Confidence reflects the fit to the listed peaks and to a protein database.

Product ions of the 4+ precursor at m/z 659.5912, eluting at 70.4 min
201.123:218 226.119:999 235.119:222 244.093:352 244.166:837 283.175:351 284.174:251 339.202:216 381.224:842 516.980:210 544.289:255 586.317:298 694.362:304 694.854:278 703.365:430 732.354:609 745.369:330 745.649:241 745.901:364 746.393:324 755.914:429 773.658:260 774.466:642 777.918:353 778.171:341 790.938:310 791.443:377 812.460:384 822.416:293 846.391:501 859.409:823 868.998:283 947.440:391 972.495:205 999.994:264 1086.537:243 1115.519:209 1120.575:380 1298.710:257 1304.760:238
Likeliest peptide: AVPQLQGYLRSQFSLTNGMYPHK
Chance of being right: 90%
Mods: none
Error: -0.8 ppm
Explained intensity: 28%
Bonds covered: 9 of 22
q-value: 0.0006
Protein: Large ribosomal subunit protein eL6 (Rpl6, P47911)
Location: 271-293
Residues the ladder does not order: A1-V2, P3-Q4, L5-Q6, G7-L15, G18-M19, H22-K23
Fragment annotation: 381.22 y3, 732.35 y6, 846.39 y7, 947.44 y8, 1120.58 y19++, 822.42 y21+++, 999.99 y17++, 544.29 y4, 284.17 y2, 339.20 internal-PQL, 972.50 b18-NH3++

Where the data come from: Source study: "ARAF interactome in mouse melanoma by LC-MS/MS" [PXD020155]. Organism of origin: Mus musculus. The sample: strain: NRAS-mutated mouse melanoma cells; material: cultured melanoma cells; medium: HAM F-12 with 10% fetal bovine serum; extract: anti-ARAF immunoprecipitation, on-bead tryptic digest. Proteolysis was carried out with trypsin. Recorded with HCD fragmentation (instrument: Q Exactive HF-X).